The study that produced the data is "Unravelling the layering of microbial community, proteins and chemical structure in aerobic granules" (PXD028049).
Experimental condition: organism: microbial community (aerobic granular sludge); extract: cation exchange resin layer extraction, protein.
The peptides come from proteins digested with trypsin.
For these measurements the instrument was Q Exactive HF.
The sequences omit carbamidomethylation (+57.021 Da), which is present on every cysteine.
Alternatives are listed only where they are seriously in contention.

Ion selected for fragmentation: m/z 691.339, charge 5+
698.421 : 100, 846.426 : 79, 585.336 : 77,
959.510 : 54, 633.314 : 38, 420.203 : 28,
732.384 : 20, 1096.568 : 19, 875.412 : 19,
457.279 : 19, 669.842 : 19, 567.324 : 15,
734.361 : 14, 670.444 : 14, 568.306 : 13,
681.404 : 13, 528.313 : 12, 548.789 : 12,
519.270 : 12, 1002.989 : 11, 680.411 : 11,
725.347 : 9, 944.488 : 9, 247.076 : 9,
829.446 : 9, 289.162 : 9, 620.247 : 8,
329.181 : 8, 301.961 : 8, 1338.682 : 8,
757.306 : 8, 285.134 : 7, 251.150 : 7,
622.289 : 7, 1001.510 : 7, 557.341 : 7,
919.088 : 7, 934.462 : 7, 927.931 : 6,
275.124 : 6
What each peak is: y2 +NR (289.162), y3 +M (420.203), y4 +V (519.270), y5 +N (633.314), y6 +V (732.384), y7 +N (846.426), y8 +L (959.510), y9 +H (1096.568), y9(2+) (548.789), y12 +GGQ (1338.682), y12(2+) (669.842), y13(2+) +E (734.361), y17(2+) (934.462), y18(2+) +H (1002.989), y23(3+) (875.412), y24(3+) +M (919.088), b4 (457.279), b5 +A (528.313), b6 +G (585.336), b7 +L (698.421), b9 +MD (944.488), b10 +G (1001.510), b6-H2O (567.324), b6-NH3 (568.306), b7-H2O (680.411), b17-H2O(2+) (927.931), a6 (557.341), internal MD (247.076), internal HL (251.150), internal HH (275.124), internal FH (285.134), internal TNL (329.181)
Top candidate: KTNLAGLMDGYFHHEASIEGGQHLNVNVMNR [99%]
Modifications: none | Calculated mass: 3451.6514 Da | Bonds covered: 19 of 30 | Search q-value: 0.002 | Measured neutral mass: 3451.659 Da